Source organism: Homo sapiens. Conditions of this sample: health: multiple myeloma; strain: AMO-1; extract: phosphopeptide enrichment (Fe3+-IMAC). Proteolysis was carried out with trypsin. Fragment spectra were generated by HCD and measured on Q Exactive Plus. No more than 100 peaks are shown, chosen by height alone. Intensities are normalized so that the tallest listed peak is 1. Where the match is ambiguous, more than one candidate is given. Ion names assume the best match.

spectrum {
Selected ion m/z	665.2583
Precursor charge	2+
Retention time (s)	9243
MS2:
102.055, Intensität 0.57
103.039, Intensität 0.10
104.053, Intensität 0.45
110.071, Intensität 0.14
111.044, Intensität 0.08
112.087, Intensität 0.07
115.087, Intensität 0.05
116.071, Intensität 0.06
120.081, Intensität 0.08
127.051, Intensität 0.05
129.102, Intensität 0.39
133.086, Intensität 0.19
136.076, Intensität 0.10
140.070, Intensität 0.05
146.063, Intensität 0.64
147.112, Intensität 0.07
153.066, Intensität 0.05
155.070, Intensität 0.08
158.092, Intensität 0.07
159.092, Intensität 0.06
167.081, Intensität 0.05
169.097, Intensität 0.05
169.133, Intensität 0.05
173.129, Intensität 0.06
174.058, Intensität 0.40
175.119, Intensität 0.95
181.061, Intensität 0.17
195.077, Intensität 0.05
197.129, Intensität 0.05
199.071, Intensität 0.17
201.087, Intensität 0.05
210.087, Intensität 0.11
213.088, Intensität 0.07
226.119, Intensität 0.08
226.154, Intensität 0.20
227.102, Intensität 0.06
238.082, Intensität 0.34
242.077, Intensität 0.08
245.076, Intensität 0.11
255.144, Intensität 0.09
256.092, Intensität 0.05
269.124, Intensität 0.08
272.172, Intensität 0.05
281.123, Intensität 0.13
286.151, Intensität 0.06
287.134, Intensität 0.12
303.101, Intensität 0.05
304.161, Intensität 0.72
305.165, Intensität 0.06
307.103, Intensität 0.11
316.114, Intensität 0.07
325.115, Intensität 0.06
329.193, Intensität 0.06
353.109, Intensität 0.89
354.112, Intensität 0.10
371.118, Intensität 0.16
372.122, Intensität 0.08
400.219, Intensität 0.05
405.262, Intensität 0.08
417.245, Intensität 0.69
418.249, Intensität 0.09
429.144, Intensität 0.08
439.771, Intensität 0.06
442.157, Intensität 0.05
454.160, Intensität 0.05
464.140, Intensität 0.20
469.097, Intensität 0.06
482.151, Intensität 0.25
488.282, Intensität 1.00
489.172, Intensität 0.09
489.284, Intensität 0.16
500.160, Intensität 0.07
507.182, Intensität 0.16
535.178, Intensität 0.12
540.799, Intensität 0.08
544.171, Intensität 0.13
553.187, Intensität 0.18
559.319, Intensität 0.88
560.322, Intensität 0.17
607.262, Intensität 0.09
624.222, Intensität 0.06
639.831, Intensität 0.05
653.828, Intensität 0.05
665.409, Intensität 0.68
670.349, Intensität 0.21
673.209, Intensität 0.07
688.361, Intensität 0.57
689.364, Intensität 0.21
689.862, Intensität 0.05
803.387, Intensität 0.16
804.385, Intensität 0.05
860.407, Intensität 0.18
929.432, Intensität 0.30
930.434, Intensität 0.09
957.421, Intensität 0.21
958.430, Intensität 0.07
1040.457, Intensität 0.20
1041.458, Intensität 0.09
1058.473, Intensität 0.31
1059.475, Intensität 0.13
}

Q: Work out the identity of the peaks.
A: Imm-E = 102.055; Imm-M = 104.053; Imm-R-NH3 = 112.087; a1 = 146.063; y1-NH3 = 158.092; b1 = 174.058; y1 = 175.119; int EA = 201.087; int DE = 245.076; y2-H2O = 286.151; y2-NH3 = 287.134; b2 = 303.101; y2 = 304.161; y2+i = 305.165; int DEA = 316.114; y3-NH3 = 400.219; y3 = 417.245; y3+i = 418.249; b4-H3PO4 = 429.144; int ES[Phospho]GD = 469.097; y4 = 488.282; y4+i = 489.284; b5-H3PO4 = 544.171; y5 = 559.319; y5+i = 560.322; y6-H2O = 670.349; b6-H3PO4 = 673.209; y6 = 688.361; y6+i = 689.364; y7 = 803.387; y7+i = 804.385; y8 = 860.407; y9-H3PO4 = 929.432; y9-H3PO4+i = 930.434; y10-H3PO4 = 1058.473; y10-H3PO4+i = 1059.475

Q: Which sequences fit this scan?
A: [Acetyl]-MES[Phospho]GDEAAIER - 99%

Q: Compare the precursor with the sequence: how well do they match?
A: The error is +4.9 ppm, given a calculated m/z of 665.2551.

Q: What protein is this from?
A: Ribonuclease H2 subunit C (RNASEH2C, Q8TDP1), residues 1 to 11.